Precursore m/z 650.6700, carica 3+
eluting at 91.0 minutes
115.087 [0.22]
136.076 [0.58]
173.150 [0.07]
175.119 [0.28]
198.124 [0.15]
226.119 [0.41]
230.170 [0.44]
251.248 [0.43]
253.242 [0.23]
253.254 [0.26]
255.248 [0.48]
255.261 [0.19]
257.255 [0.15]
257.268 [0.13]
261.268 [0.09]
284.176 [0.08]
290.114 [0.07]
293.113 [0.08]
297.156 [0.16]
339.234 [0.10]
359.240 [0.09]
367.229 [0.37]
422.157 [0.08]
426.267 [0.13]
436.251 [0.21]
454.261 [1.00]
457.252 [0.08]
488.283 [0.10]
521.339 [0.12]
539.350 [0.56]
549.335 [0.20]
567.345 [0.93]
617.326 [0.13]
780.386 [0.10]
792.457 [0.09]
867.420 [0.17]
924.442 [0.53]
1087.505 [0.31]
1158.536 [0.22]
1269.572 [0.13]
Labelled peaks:
454.261: b2
567.345: b3
136.076: Y immonium
539.350: a3
924.442: y8
230.170: intact tag
226.119: int(PQ)
367.229: b1
1087.505: y9
175.119: y1
1158.536: y10
436.251: b2-H2O
549.335: b3-H2O
867.420: y7
297.156: int(PQA)
198.124: int(PQ-CO)
1269.572: y11-NH3
617.326: y5
426.267: a2
488.283: y4
339.234: a1
780.386: y6
359.240: y3
792.457: b5
284.176: b3 2+
422.157: int(YEE)
293.113: int(YE)
Candidate: [+229.1629]-HSIPQAYGSYEELAR
Certainty: very strong, 99%
Calculated mass: 1948.9846 Da
Precursor mass error: +1.8 ppm
Cleavages seen: 12 of 14
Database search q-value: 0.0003
Stretches of unproven order: P4-Q5, L13-A14

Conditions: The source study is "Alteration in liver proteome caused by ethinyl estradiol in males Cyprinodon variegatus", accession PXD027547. Organism of origin: Cyprinodon variegatus. Conditions of this sample: run type: fraction series; material: liver; sex: male; TMT mix: 5 ethinyl estradiol 100 ng/L pools and 5 solvent control (DMSO) pools; time: 7 days exposure. Proteins were cut into peptides with trypsin. Instrument = LTQ Orbitrap Elite.